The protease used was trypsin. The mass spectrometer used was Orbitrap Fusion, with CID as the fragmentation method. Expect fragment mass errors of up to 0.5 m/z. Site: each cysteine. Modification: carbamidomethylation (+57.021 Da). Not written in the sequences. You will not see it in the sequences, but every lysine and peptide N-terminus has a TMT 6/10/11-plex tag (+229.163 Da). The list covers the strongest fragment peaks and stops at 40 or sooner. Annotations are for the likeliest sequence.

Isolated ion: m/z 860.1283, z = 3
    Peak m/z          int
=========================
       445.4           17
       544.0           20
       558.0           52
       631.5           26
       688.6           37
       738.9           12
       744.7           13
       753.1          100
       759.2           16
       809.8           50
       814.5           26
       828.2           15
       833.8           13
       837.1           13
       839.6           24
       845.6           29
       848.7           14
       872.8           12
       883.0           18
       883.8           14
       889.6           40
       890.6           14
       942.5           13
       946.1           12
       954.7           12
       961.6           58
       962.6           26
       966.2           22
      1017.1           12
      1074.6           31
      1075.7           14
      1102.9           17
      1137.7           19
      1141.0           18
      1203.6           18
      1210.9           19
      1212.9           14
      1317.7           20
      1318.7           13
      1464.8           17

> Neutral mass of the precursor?
With 1.00728 as the proton mass, (m/z − 1.00728) × 3 = 2577.363 Da.

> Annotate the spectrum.
  445.4 b4^2+
  558.0 b6^2+
  631.5 b7^2+
  688.6 b8^2+ or b2
  753.1 b9^2+
  809.8 b10^2+
  814.5 y6
  845.6 y13^2+
  883.0 b11^2+
  889.6 b4
  890.6 b4 iso1
  946.1 y15^2+
  961.6 y7
  962.6 y7 iso1
  1074.6 y8
  1075.7 y8 iso1
  1102.9 b14^2+
  1203.6 y9
  1317.7 y10
  1318.7 y10 iso1
  1464.8 y11

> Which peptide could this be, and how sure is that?
KTSNPQFNEIFYFEVTR (99%)

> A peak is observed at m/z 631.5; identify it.
mz=631.5; ion=b7^2+; description=the first 7 residues (KTSNPQF), charge 2+